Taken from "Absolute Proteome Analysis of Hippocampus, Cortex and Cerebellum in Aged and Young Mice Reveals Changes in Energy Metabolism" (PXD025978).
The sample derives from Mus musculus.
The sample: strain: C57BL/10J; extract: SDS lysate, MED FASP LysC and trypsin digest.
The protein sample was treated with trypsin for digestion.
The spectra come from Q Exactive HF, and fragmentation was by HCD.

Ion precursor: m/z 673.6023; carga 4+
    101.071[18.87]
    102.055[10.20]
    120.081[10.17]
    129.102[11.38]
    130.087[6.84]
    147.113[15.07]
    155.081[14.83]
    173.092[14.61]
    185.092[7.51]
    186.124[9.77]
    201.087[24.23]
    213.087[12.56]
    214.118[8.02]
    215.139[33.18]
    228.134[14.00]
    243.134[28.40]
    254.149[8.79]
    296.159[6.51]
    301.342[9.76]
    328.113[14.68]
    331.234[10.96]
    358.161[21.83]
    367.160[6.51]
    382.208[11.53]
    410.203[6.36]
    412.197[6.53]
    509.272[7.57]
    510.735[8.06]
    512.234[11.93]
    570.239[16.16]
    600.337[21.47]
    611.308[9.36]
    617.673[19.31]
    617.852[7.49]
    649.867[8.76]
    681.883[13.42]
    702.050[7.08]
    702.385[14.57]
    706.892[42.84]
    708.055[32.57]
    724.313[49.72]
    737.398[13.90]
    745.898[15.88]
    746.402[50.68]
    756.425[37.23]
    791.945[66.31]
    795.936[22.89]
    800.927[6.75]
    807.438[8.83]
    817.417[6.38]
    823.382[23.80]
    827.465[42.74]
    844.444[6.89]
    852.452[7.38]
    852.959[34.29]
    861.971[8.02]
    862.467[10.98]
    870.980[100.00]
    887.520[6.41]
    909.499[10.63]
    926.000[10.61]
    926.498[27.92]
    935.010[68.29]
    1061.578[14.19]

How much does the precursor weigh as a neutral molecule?
Using (m/z − 1.00728) × 4, the mass is 2690.380 Da.

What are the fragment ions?
147.113	y1+ +K
600.337	y10++
649.867	y11++ +V
706.892	y12++ +N
756.425	y13++ +V
791.945	y14++ +A
827.465	y15++ +A
870.980	y16++ +S
935.010	y17++ +Q
1061.578	y20++ +PGV
708.055	y20+++
746.402	y21+++ +D
243.134	b2+ +LE
358.161	b3+ +D
570.239	b5+ +PD
724.313	b7+ +PG
823.382	b8+ +V
129.102	y1-H2O+
130.087	y1-NH3+
861.971	y16-H2O++
862.467	y16-NH3++
926.000	y17-H2O++
926.498	y17-NH3++
215.139	a2+
155.081	internal-PG
185.092	internal-DP-CO
186.124	internal-VN-CO
213.087	internal-DP
214.118	internal-VN
228.134	internal-VQ
254.149	internal-PGV
328.113	internal-DPD
367.160	internal-PDPG
382.208	internal-PGVQ
101.071	immonium Q
102.055	immonium E

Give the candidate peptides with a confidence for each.
1) LEDPDPGVQSAAVNVICELARRNPK (confident)

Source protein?
AP-3 complex subunit delta-1 (Ap3d1, O54774), residues 192 to 216.